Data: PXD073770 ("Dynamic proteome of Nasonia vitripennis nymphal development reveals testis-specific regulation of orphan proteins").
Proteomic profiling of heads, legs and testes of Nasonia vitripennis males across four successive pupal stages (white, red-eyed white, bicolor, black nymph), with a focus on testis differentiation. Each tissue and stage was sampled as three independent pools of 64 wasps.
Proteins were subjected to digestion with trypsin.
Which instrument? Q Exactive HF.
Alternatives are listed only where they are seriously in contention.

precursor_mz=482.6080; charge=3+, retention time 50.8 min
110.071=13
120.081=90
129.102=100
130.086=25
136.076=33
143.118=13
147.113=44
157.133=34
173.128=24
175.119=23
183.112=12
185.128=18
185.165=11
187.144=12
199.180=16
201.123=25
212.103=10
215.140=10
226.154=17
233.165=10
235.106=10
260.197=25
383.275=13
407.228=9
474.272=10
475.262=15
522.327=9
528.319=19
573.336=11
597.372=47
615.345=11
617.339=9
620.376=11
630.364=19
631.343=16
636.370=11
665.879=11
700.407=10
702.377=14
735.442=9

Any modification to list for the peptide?
Modifications to report: none.

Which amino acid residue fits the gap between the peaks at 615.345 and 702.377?
Gap 87.032: serine (S), residue mass 87.032.

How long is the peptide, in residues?
Its length is 13 residues.

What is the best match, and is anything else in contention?
RILVDFSSPNVAK [99%]

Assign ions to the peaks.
{"y1": 147.113, "y5": 528.319, "y6": 615.345, "y7": 702.377, "b3": 383.275, "b5": 597.372, "y1-H2O": 129.102, "y1-NH3": 130.086, "y2-NH3": 201.123, "b4-NH3 2+": 233.165, "immonium F": 120.081}